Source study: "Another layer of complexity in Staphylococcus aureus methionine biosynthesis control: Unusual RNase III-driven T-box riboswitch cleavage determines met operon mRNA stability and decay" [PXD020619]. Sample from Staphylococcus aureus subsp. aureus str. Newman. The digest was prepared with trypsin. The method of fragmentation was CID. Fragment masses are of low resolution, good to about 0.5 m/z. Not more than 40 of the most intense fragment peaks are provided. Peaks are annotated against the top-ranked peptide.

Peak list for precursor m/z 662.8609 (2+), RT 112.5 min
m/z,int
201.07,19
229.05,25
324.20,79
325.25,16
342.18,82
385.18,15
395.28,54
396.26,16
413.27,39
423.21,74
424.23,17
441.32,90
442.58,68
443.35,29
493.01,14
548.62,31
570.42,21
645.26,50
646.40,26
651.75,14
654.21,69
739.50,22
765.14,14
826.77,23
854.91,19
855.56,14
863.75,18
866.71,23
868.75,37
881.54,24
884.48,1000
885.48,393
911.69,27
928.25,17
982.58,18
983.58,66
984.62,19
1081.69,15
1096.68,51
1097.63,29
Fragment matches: y7 (884.48) | y8 (983.58) | y9 (1096.68) | b2 (229.05) | b3 (342.18) | b4 (441.32) | b3-H2O (324.20) | b4-H2O (423.21) | a4 (413.27) | b4-H2O 13C (424.23) | y7 13C (885.48) | y8 13C (984.62) | y9 13C (1097.63)
Best match: EVLVPWEDLPK (0.90)
Mods: none | Formula: C63H97N13O18 | Theoretical neutral mass: 1323.7075 Da | Precursor error: -0.2 ppm | Share of listed intensity explained: 73% | Cleavages seen: 3 of 10 | Species: Staphylococcus aureus | Stretches of unproven order: E1-V2, P5-K11